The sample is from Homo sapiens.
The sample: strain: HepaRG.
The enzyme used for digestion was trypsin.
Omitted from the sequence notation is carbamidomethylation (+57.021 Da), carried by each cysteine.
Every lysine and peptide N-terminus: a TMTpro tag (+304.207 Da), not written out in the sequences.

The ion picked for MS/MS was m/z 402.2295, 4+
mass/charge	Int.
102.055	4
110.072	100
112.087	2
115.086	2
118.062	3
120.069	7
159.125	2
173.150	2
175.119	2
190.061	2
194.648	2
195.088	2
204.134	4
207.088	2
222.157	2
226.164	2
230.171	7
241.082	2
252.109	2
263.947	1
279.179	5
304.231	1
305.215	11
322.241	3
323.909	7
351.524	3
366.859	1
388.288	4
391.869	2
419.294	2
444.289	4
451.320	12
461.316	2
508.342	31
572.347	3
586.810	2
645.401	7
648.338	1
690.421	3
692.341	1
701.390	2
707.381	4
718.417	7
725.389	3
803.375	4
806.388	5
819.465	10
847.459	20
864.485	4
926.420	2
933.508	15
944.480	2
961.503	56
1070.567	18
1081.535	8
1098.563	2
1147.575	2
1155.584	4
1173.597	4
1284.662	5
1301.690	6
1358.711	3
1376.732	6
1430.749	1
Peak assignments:
m/z 110.072: imm H
m/z 961.503: b5
m/z 508.342: y2
m/z 847.459: b4
m/z 1070.567: a6
m/z 933.508: a5
m/z 451.320: y1
m/z 305.215: whole tag
m/z 819.465: a4
m/z 1081.535: b6-NH3
m/z 718.417: b3
m/z 645.401: y3
m/z 1155.584: b7
m/z 102.055: imm E
m/z 690.421: a3
m/z 572.347: b2-NH3
m/z 1098.563: b6
m/z 944.480: b5-NH3
m/z 195.088: internal-HG
m/z 701.390: b3-NH3
m/z 226.164: y1(2+)
m/z 461.316: b1
m/z 252.109: internal-NH
m/z 112.087: imm R-NH3
m/z 366.859: b6(3+)
Possible sequences: {"RQEENHGK": 0.99}
Modified residues: only the fixed ones; Molecular formula: C55[13C]14H114N18[15N]4O21; Precursor error: +0.6 ppm; Bonds covered: 6 of 7; Protein: Ankyrin repeat and MYND domain-containing protein 2 (ANKMY2, Q8IV38); Taxon: Homo sapiens; Stretches of unproven order: Q2-E3